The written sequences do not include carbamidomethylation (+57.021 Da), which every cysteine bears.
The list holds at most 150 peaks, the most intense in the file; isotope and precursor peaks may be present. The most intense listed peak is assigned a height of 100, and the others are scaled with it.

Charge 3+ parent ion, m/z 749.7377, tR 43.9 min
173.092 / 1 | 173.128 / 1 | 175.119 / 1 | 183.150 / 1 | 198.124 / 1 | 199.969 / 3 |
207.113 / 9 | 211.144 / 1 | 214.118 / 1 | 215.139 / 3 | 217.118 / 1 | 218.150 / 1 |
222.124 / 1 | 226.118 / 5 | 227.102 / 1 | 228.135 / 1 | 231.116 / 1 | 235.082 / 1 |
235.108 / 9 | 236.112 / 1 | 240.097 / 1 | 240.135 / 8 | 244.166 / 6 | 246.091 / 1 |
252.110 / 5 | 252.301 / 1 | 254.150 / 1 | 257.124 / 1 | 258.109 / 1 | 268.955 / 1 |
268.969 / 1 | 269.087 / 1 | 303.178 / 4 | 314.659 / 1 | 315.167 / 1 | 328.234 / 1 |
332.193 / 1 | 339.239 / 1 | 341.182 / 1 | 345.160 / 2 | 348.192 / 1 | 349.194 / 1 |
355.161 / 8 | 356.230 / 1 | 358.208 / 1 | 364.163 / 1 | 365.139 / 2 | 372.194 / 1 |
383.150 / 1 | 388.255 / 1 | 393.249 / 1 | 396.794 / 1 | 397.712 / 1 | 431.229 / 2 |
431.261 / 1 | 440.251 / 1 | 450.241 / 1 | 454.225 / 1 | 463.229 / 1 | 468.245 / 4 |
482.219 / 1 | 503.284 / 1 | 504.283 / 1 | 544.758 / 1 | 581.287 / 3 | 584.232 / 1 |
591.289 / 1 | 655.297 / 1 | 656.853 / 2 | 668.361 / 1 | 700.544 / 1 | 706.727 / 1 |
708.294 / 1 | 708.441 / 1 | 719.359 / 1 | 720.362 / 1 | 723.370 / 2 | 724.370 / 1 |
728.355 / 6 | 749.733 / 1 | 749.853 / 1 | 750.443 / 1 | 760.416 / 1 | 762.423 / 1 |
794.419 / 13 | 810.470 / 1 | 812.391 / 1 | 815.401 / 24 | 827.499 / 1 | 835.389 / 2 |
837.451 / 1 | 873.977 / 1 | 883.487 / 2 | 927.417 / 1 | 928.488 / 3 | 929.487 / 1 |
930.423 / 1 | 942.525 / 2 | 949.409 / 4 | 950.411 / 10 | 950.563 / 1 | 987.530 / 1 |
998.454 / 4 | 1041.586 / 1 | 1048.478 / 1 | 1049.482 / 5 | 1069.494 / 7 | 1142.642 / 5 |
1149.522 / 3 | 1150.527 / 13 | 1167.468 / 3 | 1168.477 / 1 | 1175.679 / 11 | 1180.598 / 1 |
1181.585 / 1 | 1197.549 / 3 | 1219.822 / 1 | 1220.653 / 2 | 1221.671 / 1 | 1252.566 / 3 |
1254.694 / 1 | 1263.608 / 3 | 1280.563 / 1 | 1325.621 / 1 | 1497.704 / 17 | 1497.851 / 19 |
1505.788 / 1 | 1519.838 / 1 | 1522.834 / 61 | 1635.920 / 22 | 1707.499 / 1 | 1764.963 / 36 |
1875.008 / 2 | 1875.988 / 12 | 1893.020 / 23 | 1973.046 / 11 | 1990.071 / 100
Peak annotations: 175.119 = y1 +R | 303.178 = y2 +Q | 815.401 = y7 | 930.423 = y8 +D | 656.853 = y11²⁺ +LIR | 1522.834 = y13 +PI | 1635.920 = y14 +I | 1764.963 = y15 +E | 1893.020 = y16 +Q | 1990.071 = y17 +P | 706.727 = y18³⁺ +K | 1069.494 = y9-NH3 | 873.977 = y15-H2O²⁺ | 1875.008 = y16-H2O | 1875.988 = y16-NH3 | 1973.046 = y17-NH3 | 240.135 = b2-H2O | 183.150 = internal-IP-CO | 198.124 = internal-PQ-CO | 211.144 = internal-IP | 226.118 = internal-PQ | 240.097 = internal-QE-H2O | 258.109 = internal-QE | 355.161 = internal-PQE | 468.245 = internal-PQEI | 708.441 = internal-PILIRD
Proposed sequence: EKPQEIPILIRDPASQEQR, highly likely, 90%
PTMs: none
Elemental formula: C97H163N29O32
Monoisotopic mass: 2246.2019 Da
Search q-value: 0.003
Neutral mass: 2246.191 Da
Likely also present: HNMVVFPLKDGTIPHEVQGK, charge 3, m/z 749.40; its peaks: 252.110 = b2 | 332.193 = y3 | 383.150 = b3 | 431.261 = y4 | 482.219 = b4 | 581.287 = b5 | 728.355 = b6 | 794.419 = y7 | 1180.598 = y11

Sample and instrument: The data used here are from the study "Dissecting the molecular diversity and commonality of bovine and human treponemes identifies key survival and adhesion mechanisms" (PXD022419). Sample conditions: organism: Treponema phagedenis; material: cell pellet. The protease here was trypsin. Data acquired on Q Exactive.